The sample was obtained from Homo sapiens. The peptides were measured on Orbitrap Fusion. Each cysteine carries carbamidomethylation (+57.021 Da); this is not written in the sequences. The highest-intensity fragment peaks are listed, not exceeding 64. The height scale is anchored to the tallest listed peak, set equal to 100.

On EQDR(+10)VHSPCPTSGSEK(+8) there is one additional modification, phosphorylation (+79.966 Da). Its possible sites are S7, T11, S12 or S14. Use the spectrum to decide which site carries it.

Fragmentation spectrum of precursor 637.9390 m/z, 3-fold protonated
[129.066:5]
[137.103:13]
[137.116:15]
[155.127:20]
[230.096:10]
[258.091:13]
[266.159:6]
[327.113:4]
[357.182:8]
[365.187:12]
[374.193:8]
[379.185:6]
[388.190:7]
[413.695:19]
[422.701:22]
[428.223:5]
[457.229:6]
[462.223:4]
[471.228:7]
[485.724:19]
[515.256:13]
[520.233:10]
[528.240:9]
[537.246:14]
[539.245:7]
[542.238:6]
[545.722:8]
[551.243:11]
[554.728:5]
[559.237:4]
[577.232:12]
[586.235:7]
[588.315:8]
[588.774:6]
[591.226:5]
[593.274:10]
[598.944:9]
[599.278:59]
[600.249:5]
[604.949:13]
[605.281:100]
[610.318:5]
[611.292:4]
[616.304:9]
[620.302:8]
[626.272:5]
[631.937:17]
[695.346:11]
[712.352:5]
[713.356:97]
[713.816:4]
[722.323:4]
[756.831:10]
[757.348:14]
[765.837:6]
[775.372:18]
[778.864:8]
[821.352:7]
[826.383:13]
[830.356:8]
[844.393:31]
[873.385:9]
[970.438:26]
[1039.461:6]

The modification is placed on S7, which gives EQDR(+10)VHS(ph)PCPTSGSEK(+8). The observation of y9++ at 485.724, y7 at 713.356 and y9 at 970.438 is consistent with S7 and inconsistent with T11. There is a fit between y9++ at 485.724, y7 at 713.356 and y9 at 970.438 and S7, and none between y9++ at 485.724, y7 at 713.356 and y9 at 970.438 and S12. The ion evidence from y9++ at 485.724, y7 at 713.356 and y9 at 970.438 matches a modified S7 and not a modification on S14.

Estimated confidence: near certain, 99%
Assigned peaks:
mz,ion
137.116,y1-H2O
155.127,y1
230.096,internal PC-CO
258.091,internal PC
266.159,y2-H2O
357.182,y7++
379.185,b6-H2O++
388.190,b6++
422.701,b7-H3PO4++
428.223,y4
471.228,b8-H3PO4++
485.724,y9++
515.256,y5
539.245,b4
551.243,b9-H3PO4++
559.237,internal PTSGSE
591.226,b9-H2O++
599.278,y6-NH3
600.249,internal PCPTSG
605.281,p-H3PO4+++
616.304,y6
620.302,b5-H2O
631.937,p-H2O+++
695.346,y7-H2O
713.356,y7
722.323,b13-H3PO4++
765.837,b14-H3PO4++
775.372,b6
778.864,y14-H3PO4++
830.356,b15-H3PO4++
844.393,b7-H3PO4
873.385,y8
970.438,y9